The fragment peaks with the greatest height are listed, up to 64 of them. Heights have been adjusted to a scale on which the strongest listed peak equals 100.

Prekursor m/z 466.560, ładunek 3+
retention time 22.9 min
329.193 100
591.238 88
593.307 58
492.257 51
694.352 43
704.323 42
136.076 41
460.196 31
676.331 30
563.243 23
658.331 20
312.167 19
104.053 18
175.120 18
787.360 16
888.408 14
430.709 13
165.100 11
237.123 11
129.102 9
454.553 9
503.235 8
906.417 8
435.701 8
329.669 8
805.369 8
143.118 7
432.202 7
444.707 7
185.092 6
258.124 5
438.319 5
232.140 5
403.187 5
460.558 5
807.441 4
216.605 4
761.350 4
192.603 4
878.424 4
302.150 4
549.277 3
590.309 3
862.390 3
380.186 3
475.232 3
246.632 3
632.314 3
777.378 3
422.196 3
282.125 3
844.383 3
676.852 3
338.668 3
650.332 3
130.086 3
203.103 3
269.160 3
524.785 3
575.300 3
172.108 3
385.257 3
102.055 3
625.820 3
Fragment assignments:
175.120  y1
232.140  y2
329.193  y3
165.100  y3++
492.257  y4
246.632  y4++
593.307  y5
694.352  y6
807.441  y7
460.196  b4
591.238  b5
704.323  b6
805.369  b7
403.187  b7++
906.417  b8
312.167  y3-NH3
475.232  y4-NH3
787.360  b7-H2O
888.408  b8-H2O
444.707  b8-H2O++
432.202  a4
563.243  a5
676.331  a6
777.378  a7
878.424  a8
460.558  precursor-H2O+++
185.092  int(TT-H2O)
203.103  int(TT)
104.053  imm(M)
136.076  imm(Y)
Matches:
1) DRGMMLTTYPGR (almost certain, 99%)
Formula: C58H96N18O18S2
Matched intensity: 79%
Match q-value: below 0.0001
From protein: Uncharacterized protein (Amuc_0174, B2ULX4)
Precursor neutral mass: 1396.658 Da

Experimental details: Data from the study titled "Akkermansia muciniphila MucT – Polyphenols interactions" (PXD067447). Species of origin: Akkermansia muciniphila ATCC BAA-835. Sample conditions: strain: MucT (ATCC BAA-835); material: cells; medium: basal medium; treatment: vehicle control; time: 21 h. The protease here was trypsin. Acquisition: HCD on Orbitrap Exploris 480.